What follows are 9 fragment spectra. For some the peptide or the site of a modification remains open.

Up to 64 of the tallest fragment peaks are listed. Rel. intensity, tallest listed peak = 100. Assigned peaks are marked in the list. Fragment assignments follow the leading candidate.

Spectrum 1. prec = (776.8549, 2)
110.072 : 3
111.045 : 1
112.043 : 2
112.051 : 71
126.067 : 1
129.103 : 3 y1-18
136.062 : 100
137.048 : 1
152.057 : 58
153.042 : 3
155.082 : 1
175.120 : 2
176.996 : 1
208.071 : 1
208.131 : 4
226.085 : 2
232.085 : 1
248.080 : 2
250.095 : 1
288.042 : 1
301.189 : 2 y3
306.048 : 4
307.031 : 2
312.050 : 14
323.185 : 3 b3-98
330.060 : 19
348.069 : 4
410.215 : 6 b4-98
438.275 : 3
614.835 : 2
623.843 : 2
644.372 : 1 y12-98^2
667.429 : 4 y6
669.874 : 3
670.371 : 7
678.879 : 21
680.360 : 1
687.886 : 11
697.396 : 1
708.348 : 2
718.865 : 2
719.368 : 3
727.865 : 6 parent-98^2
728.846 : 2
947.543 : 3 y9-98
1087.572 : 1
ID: S[+79.9663]PRSPNS[+79.9663]PLRGPK
Conf.: 75%
Alternative assignments: SPRS[+79.9663]PNS[+79.9663]PLRGPK [5%]

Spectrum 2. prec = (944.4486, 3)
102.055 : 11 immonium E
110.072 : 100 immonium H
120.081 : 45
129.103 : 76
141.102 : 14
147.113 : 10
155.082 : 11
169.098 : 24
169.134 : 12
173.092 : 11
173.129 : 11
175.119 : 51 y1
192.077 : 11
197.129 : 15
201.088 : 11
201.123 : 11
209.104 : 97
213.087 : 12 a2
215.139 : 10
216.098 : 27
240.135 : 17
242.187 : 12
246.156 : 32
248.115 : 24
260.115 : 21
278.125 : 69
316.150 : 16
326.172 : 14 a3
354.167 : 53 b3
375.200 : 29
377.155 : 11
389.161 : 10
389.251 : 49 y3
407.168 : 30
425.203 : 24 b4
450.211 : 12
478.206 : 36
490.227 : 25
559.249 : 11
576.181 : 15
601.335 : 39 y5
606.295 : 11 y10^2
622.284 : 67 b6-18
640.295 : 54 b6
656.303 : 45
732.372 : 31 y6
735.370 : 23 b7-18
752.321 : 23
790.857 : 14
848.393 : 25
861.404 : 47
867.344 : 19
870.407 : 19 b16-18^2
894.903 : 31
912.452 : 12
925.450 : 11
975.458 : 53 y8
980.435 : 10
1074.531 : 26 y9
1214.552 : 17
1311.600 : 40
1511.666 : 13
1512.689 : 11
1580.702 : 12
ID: [-17.0265]-QELANTLLKPSTSSS[+79.9663]HVNEMPDLTR
Conf.: 20%
Alternative assignments: [-17.0265]-QELANTLLKPS[+79.9663]TSSSHVNEMPDLTR [20%]; [-17.0265]-QELANTLLKPSTSS[+79.9663]SHVNEMPDLTR [20%]; [-17.0265]-QELANTLLKPSTS[+79.9663]SSHVNEMPDLTR [15%]

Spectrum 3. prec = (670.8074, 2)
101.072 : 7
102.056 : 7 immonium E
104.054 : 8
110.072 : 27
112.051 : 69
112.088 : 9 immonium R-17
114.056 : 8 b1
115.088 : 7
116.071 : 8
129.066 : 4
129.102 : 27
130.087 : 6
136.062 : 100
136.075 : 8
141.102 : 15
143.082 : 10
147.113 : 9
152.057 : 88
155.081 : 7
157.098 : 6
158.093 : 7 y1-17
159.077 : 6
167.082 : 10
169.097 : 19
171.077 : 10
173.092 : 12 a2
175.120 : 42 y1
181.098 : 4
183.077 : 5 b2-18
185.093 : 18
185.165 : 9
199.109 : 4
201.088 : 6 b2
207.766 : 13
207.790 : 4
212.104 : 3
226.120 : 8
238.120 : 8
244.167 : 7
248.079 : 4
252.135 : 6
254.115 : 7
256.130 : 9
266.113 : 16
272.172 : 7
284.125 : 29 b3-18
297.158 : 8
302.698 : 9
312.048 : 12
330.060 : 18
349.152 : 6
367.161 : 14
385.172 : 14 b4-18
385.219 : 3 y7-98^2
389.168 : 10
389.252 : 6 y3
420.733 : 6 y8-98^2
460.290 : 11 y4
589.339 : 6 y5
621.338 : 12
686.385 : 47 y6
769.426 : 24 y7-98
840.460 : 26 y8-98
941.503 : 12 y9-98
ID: [+42.0106]-ASTTAT[+79.9663]PEATLR
Conf.: 99%
Alternative assignments: none in contention
Precursor mass error: -1.4 ppm; Bond coverage: 7 of 11; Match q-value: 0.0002

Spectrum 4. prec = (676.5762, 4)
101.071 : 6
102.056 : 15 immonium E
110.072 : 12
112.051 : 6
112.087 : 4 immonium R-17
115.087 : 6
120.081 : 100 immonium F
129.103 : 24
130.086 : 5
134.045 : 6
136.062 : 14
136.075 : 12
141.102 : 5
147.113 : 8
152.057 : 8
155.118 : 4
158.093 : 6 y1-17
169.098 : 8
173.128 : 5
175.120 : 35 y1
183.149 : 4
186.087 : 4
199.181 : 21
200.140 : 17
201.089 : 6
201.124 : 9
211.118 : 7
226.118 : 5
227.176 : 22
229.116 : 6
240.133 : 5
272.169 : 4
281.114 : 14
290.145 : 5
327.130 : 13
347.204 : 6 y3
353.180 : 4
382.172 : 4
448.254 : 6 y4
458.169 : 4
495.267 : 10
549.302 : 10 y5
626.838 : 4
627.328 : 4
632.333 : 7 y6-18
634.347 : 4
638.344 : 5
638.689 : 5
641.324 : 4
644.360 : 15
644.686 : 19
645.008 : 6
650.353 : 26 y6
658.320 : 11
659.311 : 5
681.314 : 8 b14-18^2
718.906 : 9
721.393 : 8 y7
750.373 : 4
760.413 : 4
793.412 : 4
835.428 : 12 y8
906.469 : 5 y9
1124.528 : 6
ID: S[+79.9663]GRASKPSTPATGTFAEAANATTTTAR
Conf.: 35%
Alternative assignments: SGRASKPST[+79.9663]PATGTFAEAANATTTTAR [20%]; SGRAS[+79.9663]KPSTPATGTFAEAANATTTTAR [10%]; SGRASKPS[+79.9663]TPATGTFAEAANATTTTAR [10%]

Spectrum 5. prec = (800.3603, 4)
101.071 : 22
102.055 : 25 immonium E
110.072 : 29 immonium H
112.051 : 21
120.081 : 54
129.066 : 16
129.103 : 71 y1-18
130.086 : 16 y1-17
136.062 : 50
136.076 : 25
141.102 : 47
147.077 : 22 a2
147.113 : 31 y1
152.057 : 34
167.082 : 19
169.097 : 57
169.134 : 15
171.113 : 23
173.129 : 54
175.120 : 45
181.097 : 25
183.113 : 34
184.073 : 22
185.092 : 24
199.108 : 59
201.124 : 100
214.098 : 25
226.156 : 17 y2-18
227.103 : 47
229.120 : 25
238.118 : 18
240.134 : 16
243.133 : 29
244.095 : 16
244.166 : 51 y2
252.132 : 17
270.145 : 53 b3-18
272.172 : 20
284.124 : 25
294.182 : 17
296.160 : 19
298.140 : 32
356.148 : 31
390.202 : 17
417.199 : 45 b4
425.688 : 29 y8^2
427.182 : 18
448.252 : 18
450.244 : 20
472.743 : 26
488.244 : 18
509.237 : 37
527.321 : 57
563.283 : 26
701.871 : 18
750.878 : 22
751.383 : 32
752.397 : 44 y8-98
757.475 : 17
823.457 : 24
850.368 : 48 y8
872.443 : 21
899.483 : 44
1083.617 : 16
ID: SSLEVPEEAGSAISHPADGNSNGAAPAEAGT[+79.9663]PK
Conf.: 60%
Alternative assignments: none in contention

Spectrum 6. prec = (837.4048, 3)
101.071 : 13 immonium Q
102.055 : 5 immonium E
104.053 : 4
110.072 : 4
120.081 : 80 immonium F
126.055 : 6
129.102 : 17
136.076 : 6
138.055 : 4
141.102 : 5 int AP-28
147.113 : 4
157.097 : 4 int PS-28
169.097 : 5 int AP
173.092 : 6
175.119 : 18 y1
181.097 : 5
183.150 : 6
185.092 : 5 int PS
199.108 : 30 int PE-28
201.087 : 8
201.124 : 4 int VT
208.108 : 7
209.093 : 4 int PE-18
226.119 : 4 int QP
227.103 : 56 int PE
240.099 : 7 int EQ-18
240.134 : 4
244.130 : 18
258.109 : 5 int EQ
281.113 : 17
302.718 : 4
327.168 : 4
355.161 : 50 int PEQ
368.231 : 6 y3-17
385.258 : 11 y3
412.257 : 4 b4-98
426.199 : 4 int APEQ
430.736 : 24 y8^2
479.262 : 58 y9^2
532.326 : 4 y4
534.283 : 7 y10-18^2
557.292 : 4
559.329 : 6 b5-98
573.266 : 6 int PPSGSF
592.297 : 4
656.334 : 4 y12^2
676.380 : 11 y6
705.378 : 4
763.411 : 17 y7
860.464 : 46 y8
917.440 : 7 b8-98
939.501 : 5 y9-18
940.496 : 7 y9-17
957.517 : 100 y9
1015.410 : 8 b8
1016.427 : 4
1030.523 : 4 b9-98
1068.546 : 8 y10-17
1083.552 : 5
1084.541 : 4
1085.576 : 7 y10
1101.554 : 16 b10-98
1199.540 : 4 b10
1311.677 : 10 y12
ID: KT[+79.9663]VTFNEDLAPEQPPSGSFPIR
Conf.: 55%
Alternative assignments: KTVT[+79.9663]FNEDLAPEQPPSGSFPIR [45%]

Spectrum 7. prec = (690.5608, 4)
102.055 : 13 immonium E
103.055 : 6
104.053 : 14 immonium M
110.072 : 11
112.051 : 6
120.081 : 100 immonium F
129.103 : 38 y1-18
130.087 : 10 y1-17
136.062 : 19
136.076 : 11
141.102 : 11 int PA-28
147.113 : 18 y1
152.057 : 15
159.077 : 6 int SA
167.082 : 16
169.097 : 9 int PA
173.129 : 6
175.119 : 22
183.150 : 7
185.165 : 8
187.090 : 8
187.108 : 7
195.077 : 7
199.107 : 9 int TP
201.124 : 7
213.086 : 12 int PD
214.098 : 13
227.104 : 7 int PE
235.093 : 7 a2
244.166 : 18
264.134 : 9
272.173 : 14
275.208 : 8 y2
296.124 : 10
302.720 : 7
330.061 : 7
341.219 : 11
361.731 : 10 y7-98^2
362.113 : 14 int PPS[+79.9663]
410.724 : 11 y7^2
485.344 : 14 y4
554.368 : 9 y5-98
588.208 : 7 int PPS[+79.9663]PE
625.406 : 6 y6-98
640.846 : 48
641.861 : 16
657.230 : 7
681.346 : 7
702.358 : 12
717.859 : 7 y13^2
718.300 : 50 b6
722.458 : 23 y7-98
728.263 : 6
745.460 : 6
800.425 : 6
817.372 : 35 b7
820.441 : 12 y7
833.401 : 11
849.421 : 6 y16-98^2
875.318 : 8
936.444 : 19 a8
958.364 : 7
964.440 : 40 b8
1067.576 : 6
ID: MMSRPDVFPPS[+79.9663]PESAETPAS[+79.9663]PLKK
Conf.: 50%
Alternative assignments: MMSRPDVFPPSPESAET[+79.9663]PAS[+79.9663]PLKK [30%]; MMSRPDVFPPSPES[+79.9663]AETPAS[+79.9663]PLKK [10%]

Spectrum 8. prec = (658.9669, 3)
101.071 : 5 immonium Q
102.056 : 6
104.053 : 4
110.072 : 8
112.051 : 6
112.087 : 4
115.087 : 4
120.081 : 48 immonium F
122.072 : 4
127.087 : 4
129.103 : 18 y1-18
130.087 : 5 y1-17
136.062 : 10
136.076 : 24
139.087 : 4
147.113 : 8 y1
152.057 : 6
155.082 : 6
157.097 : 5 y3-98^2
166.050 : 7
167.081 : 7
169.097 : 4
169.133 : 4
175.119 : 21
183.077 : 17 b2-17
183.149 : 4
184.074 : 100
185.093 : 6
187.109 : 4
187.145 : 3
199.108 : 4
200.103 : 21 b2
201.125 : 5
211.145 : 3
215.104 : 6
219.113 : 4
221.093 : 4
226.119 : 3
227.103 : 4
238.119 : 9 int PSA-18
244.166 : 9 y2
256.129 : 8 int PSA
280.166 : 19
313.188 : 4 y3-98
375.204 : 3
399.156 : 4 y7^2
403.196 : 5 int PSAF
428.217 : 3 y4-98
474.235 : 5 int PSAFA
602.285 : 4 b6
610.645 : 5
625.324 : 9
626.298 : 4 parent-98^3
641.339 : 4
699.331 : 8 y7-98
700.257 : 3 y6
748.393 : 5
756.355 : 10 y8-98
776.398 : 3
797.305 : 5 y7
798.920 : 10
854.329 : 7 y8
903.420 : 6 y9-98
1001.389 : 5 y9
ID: AQPSAFASTLFGPSSDS[+79.9663]PK
Conf.: 98%
Alternative assignments: none in contention
Precursor mass error: +0.9 ppm; Bond coverage: 8 of 18; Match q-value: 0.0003

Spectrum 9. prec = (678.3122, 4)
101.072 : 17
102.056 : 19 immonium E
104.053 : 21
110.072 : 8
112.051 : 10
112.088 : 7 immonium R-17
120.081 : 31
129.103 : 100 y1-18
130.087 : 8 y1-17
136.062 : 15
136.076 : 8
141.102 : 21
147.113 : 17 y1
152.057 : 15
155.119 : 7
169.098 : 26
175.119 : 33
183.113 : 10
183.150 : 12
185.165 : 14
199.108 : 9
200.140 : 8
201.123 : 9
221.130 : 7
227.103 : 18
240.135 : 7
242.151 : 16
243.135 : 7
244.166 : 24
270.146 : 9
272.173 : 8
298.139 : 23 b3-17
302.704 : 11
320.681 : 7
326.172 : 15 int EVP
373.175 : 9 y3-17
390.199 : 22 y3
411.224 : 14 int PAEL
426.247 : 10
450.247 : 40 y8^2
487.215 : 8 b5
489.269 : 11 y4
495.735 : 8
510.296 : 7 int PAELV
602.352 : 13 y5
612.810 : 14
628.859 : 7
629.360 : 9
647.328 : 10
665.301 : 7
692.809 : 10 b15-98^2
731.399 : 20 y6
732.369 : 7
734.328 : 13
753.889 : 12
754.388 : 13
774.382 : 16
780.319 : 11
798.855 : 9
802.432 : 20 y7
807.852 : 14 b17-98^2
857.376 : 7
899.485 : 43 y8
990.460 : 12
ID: GEKGDSS[+79.9663]AGSRPDSATEVPAELVNEK
Conf.: 30%
Alternative assignments: GEKGDS[+79.9663]SAGSRPDSATEVPAELVNEK [25%]; GEKGDSSAGS[+79.9663]RPDSATEVPAELVNEK [15%]; GEKGDSSAGSRPDS[+79.9663]ATEVPAELVNEK [15%]

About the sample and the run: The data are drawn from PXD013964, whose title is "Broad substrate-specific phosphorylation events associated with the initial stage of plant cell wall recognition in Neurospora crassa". The sample derives from Neurospora crassa. Proteolytic enzyme: trypsin. MS instrument: Q Exactive.